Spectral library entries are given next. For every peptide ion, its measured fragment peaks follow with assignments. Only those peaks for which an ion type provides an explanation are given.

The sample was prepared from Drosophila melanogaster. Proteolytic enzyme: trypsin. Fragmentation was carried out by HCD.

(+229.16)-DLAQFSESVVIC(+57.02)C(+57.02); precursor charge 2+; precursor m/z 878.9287
120.081 [40] [imm F]
133.043 [29] [imm C(cam)]
179.049 [38] [y_1]
230.170 [19] [tag ion]
321.069 [17] [y_2-18]
339.079 [25] [y_2]
345.197 [32] [b_1]
430.287 [15] [a_2]
458.281 [29] [b_2]
529.319 [34] [b_3]
629.382 [14] [a_4]
657.377 [100] [b_4]
804.445 [36] [b_5]
891.477 [18] [b_6]
1089.542 [25] [b_8-18]
Match probability: 99%

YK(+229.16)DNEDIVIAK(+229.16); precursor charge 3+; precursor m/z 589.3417
136.076 [26] [imm Y]
230.171 [100] [tag ion]
309.677 [6] [b_3-18^2]
376.277 [56] [y_1]
447.314 [77] [y_2]
497.739 [11] [b_6^2]
521.328 [10] [b_2]
560.399 [44] [y_3]
636.357 [14] [b_3]
659.466 [15] [y_4]
994.472 [7] [b_6]
Match probability: 99%

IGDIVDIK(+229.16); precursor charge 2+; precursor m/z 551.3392
143.118 [4] [a_2]
145.061 [2] [int. GD-28]
171.113 [24] [b_2]
173.056 [7] [int. GD]
185.165 [15] [int. IV-28]
187.108 [1] [int. VD-28]
201.123 [59] [int. DI-28]
213.160 [5] [int. IV]
215.102 [5] [int. VD]
229.118 [10] [int. DI]
230.170 [46] [tag ion]
258.145 [8] [a_3]
268.129 [2] [b_3-18]
286.140 [100] [b_3]
328.186 [4] [int. DIV]
359.250 [2] [y_1-17]
371.228 [13] [a_4]
376.276 [69] [y_1]
385.209 [2] [int. GDIV]
399.223 [2] [b_4]
489.360 [73] [y_2]
586.376 [2] [y_3-18]
587.359 [1] [y_3-17]
604.387 [49] [y_3]
703.455 [22] [y_4]
816.543 [2] [y_5]
Match probability: 95%